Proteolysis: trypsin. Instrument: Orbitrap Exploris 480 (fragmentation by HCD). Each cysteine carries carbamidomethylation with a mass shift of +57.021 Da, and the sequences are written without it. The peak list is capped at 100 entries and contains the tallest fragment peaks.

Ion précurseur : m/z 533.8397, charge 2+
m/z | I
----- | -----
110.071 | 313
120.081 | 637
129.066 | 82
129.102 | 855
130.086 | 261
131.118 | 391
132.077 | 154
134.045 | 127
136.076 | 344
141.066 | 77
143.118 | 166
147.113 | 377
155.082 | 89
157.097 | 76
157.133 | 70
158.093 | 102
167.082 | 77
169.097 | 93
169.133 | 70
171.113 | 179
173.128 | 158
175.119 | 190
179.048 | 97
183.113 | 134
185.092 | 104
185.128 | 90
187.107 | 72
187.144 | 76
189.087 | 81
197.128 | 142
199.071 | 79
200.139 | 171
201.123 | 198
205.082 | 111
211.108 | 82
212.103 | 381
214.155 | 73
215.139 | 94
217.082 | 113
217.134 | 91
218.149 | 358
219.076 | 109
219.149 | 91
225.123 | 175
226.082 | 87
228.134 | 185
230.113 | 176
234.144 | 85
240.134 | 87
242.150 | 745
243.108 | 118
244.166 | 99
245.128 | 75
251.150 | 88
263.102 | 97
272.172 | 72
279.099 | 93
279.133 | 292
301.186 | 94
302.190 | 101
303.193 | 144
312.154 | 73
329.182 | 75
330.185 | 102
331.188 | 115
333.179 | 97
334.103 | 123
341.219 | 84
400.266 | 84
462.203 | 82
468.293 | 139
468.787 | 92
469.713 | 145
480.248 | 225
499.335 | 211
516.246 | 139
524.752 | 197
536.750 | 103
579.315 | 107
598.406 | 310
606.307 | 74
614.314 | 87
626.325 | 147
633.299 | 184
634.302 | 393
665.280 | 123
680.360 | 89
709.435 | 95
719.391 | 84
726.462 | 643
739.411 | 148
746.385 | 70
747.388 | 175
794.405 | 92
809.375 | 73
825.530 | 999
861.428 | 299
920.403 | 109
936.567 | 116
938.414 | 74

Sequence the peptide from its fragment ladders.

The precursor, m/z 533.8397 with charge state 2+, has neutral mass 1065.665 Da.

y ions: C-terminus first, starting mass water plus a proton (19.018):
y1 147.113: +128.095 = K
y2 244.166: +97.053 = P
y3 400.266: +156.100 = R
y4 499.335: +99.069 = V
y5 598.406: +99.071 = V
y6 726.462: +128.056 = Q
y7 825.530: +99.068 = V
Whole peptide (MH+) minus the last y ion: 241.14 = a gap consistent with L/I + Q

Starting from a proton (1.007), the b series reads from the N-terminus:
b2 242.150: +241.143 = a gap consistent with L/I + Q
b3 341.219: +99.069 = V

Reading, N- to C-terminus: (241.143 Da)VQVVRPK (unresolved stretches are given as masses).

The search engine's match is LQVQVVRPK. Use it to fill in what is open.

The gap of 241.143 is LQ, calculated 241.143.
Calculated mass 1065.666 Da; observed 1065.665 Da.

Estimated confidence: 0.99
Peak labels: y7+ = 825.530; y1-H2O+ = 129.102; b2+ = 242.150; y6+ = 726.462; y1+ = 147.113; y5+ = 598.406; y1-NH3+ = 130.086; y4+ = 499.335; b2-NH3+ = 225.123; y8-NH3+ = 936.567; y2+ = 244.166; y6-NH3+ = 709.435; y8-NH3++ = 468.787; y3+ = 400.266; b3+ = 341.219; a2+ = 214.155